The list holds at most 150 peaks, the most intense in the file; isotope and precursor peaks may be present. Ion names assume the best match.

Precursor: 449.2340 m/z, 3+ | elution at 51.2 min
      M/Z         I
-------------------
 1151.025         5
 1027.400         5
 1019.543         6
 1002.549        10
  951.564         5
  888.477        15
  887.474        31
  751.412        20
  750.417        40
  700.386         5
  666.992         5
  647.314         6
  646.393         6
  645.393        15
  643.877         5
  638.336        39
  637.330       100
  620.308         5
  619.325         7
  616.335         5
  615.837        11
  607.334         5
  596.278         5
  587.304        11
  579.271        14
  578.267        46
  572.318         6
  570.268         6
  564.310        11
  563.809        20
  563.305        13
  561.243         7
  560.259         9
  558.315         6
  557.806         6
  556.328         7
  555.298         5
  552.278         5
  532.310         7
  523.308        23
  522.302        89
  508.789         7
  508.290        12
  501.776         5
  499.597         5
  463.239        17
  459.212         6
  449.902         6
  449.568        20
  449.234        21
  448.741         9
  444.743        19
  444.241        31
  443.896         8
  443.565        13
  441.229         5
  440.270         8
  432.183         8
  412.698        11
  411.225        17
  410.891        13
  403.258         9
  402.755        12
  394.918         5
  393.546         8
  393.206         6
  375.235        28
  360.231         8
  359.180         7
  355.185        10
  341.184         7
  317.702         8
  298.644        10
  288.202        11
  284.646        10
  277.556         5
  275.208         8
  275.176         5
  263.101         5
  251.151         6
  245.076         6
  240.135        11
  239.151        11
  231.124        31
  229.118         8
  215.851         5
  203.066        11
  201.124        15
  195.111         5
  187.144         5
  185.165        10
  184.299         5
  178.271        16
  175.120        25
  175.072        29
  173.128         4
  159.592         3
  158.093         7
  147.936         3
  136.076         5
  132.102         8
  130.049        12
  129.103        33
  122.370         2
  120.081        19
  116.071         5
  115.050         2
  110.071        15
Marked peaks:
y1: 175.12
y2: 288.20
y3: 375.24
y4: 522.30
y5: 637.33
y6: 750.42
y7: 887.47
y7²⁺: 444.24
y8²⁺: 508.29
y9²⁺: 572.32
y10²⁺: 615.84
y10³⁺: 410.89
b2: 203.07
b5: 596.28
b5²⁺: 298.64
b6²⁺: 355.19
b7²⁺: 412.70
y1-NH3: 158.09
y5-H2O: 619.33
y5-NH3: 620.31
y9-H2O²⁺: 563.31
y9-NH3²⁺: 563.81
b5-H2O: 578.27
a2: 175.07
prec-NH3³⁺: 443.57
prec³⁺: 449.23
internal-SL-CO: 173.13
internal-SL: 201.12
internal-ID: 229.12
internal-HI: 251.15
internal-DF: 263.10
Imm-H: 110.07
Imm-F: 120.08
y10³⁺+i: 411.23
prec-NH3³⁺+i: 443.90
y7²⁺+i: 444.74
prec³⁺+i: 449.57
prec³⁺+2i: 449.90
y8²⁺+i: 508.79
y4+i: 523.31
y9-NH3²⁺+i: 564.31
b5-H2O+i: 579.27
y10²⁺+i: 616.34
y5+i: 638.34
y7+i: 888.48
Shortlist:
1) DSQKHIDFSLR (confidence 99%)
Modifications: none
Mass error: +1.2 ppm
Bonds covered: 10 of 10
Source protein: Small ribosomal subunit protein uS4 (RPS9, P46781)
Location: 152-162
Taxon: Homo sapiens
Residues whose order the peaks leave open: none

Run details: The sample comes from Homo sapiens. Conditions of this sample: clinical group: acute myeloid leukemia; extract: HLA-bound peptides (immunoprecipitation). The peptides went into the measurement without being digested by a protease. The experiment used HCD for fragmentation.